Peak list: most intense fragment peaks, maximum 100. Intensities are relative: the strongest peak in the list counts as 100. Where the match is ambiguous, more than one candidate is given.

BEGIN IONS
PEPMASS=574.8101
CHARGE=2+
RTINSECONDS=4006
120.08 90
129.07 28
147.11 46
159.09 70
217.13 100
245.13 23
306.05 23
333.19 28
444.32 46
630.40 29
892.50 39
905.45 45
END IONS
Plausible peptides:
* AGQDFWALIK [0.99]
Mods: none; Elemental formula: C55H81N13O14; Calculated mass: 1147.6026 Da; Explained intensity: 61%; Cleavages seen: 5 of 9; Protein's organism: Brucella abortus; Precursor neutral mass: 1147.606 Da
Identified fragments: 120.08: imm. F, 129.07: b2, 147.11: y1, 159.09: imm. W, 444.32: y4, 630.40: y5, 892.50: y7

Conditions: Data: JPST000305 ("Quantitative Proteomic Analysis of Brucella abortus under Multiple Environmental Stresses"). Origin (species): Brucella abortus. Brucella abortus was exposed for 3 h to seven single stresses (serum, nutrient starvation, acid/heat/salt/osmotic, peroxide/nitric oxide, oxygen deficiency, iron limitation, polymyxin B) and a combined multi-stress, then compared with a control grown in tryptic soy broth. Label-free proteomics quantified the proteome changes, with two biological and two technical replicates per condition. Sample conditions: strain: 104-M; material: cells. The proteins were cleaved with trypsin. Spectra were acquired on Q Exactive.